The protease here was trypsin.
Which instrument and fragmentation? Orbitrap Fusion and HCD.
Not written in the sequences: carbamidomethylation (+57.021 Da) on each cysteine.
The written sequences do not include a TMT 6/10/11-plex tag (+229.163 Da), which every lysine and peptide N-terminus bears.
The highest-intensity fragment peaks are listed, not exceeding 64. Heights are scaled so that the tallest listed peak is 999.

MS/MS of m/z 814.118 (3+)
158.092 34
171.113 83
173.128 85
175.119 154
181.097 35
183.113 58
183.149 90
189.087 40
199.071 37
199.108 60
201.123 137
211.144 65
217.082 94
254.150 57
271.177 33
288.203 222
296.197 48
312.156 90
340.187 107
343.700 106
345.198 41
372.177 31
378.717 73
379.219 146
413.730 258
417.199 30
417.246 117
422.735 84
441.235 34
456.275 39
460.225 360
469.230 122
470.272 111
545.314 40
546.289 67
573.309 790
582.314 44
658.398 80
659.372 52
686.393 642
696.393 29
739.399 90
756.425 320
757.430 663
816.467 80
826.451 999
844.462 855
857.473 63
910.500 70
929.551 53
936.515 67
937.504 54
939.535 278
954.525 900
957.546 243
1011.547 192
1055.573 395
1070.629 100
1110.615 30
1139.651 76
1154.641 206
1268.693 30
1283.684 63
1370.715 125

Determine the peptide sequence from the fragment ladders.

The precursor, m/z 814.118 with charge state 3+, has neutral mass 2439.332 Da.

y fragments, read from the C-terminus, starting with one water and one proton (19.018):
y1 175.119: +156.101 = R
y2 288.203: +113.084 = L/I
y3 417.246: +129.043 = E
y4 546.289: +129.043 = E
y5 659.372: +113.083 = L/I
y6 756.425: +97.053 = P
y7 857.473: +101.048 = T
y8 954.525: +97.052 = P
y9 1055.573: +101.048 = T
y10 1154.641: +99.068 = V
y11 1283.684: +129.043 = E
y12 1370.715: +87.031 = S
Gap from the last y ion to MH+: 1069.62 = a gap of unknown composition

With a proton (1.007) as the starting point, the b ladder from the N-terminus reads:
b1 345.198: +344.191 = D with the terminal +229.16
b2 460.225: +115.027 = D
b3 573.309: +113.084 = L/I
b4 686.393: +113.084 = L/I
b5 757.430: +71.037 = A
b6 844.462: +87.032 = S
b7 957.546: +113.084 = L/I
b8 1070.629: +113.083 = L/I

This spectrum was matched to DDLIASILSEVTPTPLEELR, which has a computed mass of 2439.331 Da. Caveat: nothing in these steps tells L from I.

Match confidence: almost certain
Matched peaks: y1-NH3 158.092; int TP-CO 171.113; int SI-CO 173.128; y1 175.119; int TP-H2O 181.097; int SI-H2O 183.113; int PL-CO 183.149; int SE-CO 189.087; int SE-H2O 199.071; int TP 199.108; int SI 201.123; int PL 211.144; int SE 217.082; y2-NH3 271.177; y2 288.203; int PLE 340.187; b1 345.198; int LEE 372.177; y6^2 378.717; int SEVT 417.199; y3 417.246; int TPLE 441.235; b2 460.225; int PLEE 469.230; a3 545.314; y4 546.289; b3 573.309; int PLEEL 582.314; a4 658.398; y5 659.372; b4 686.393; y6-NH3 739.399; y6 756.425; b5 757.430; a6 816.467; b6-H2O 826.451; b6 844.462; y7 857.473; a7 929.551; y8-H2O 936.515; y8-NH3 937.504; b7-H2O 939.535; y8 954.525; b7 957.546; y9 1055.573; b8 1070.629; b9-H2O 1139.651; y10 1154.641; b10-H2O 1268.693; y11 1283.684; y12 1370.715